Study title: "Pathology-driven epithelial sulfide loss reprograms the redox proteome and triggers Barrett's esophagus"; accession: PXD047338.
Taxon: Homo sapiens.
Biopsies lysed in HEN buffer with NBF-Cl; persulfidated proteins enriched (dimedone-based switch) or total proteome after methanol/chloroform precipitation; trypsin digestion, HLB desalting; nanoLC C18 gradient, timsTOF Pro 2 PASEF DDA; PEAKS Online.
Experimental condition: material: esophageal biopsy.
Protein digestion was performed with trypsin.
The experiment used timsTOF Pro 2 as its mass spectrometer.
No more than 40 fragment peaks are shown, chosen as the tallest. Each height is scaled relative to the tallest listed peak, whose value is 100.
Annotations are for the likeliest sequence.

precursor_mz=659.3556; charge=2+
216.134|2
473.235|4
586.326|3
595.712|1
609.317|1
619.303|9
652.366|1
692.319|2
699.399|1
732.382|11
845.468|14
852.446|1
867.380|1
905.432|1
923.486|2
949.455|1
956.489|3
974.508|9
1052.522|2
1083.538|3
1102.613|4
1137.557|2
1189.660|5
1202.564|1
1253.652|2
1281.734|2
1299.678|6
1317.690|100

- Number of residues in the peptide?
  12 residues in total.

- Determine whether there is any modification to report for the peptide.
  Nope.

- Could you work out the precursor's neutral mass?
  Take the m/z, subtract 1.00728, multiply what remains by 2, and you get 1316.697 Da.

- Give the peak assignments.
  y5+ at 619.303, y6+ at 732.382, y7+ at 845.468, y8+ at 974.508, y9+ at 1102.613, y10+ at 1189.660, b5+ at 473.235, b6+ at 586.326, b7+ at 699.399, y8-H2O+ at 956.489, prec+ at 1317.690

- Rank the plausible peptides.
  GASKEILSEVER 99%

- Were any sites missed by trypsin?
  1 found, after K4.

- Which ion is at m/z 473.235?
  The peak at m/z 473.235 is assigned to b5+, which represents the first 5 residues (GASKE), charge 1+.

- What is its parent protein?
  T-complex protein 1 subunit gamma (CCT3, P49368), residues 378 to 389.

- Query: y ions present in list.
  y5, y6, y7, y8, y9 and y10.